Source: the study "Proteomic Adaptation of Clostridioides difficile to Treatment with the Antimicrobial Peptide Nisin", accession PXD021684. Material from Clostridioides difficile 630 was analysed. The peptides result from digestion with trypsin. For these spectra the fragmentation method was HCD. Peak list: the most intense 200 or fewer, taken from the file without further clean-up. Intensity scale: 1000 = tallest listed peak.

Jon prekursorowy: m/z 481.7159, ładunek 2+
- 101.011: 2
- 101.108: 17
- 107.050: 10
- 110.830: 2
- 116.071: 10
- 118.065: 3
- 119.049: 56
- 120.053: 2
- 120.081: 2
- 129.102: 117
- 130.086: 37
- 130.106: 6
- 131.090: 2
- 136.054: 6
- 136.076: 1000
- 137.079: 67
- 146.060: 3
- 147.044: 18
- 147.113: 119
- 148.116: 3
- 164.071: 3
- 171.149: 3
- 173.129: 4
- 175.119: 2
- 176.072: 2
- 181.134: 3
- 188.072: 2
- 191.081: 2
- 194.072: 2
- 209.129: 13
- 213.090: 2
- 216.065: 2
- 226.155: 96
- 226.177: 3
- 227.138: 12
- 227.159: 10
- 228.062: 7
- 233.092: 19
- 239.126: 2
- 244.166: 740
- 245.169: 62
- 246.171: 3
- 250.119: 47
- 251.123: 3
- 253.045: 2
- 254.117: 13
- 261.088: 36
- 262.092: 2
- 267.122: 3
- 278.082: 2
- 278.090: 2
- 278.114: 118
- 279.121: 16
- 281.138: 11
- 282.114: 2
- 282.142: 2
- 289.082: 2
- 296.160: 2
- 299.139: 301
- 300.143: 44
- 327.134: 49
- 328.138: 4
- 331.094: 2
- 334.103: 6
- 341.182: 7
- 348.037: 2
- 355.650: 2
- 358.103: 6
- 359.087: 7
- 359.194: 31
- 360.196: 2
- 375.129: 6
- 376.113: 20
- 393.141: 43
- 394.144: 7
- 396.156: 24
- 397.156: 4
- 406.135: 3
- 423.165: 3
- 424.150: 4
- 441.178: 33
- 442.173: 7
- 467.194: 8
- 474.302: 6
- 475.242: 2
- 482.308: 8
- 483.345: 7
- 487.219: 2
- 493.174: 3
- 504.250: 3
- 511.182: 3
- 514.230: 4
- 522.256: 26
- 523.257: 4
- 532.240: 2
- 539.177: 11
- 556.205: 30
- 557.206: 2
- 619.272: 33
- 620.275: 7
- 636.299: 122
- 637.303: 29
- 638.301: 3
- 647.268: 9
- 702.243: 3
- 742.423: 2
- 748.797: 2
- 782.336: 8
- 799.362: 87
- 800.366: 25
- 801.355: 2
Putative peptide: YYNYDPK 99%
Modified residues: none
Monoisotopic mass: 961.4181 Da
Intensity explained: 88%
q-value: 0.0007
Protein match: Transporter gate domain protein (CD630_05190, Q188W4)
Order not shown by the fragments: none
Labelled peaks:
101.108  imm. K
129.102  y1-H2O
130.086  y1-NH3
130.106  y1-H2O iso1
131.090  y1-NH3 iso1
136.076  imm. Y
137.079  imm. Y iso1
147.113  y1
148.116  y1 iso1
226.155  y2-H2O
227.138  y2-NH3
227.159  y2-H2O iso1
244.166  y2
245.169  y2 iso1
246.171  y2 iso2
250.119  int YN-CO
251.123  int YN-CO iso1
278.114  int YN
299.139  a2
300.143  a2 iso1
327.134  b2
328.138  b2 iso1
341.182  y3-H2O
359.194  y3
360.196  y3 iso1
393.141  int NYD
394.144  int NYD iso1
423.165  b3-H2O
424.150  b3-NH3
441.178  b3
504.250  y4-H2O
522.256  y4
523.257  y4 iso1
556.205  int YNYD
557.206  int YNYD iso1
619.272  y5-NH3
620.275  y5-NH3 iso1
636.299  y5
637.303  y5 iso1
638.301  y5 iso2
702.243  b5-NH3
782.336  y6-NH3
799.362  y6
800.366  y6 iso1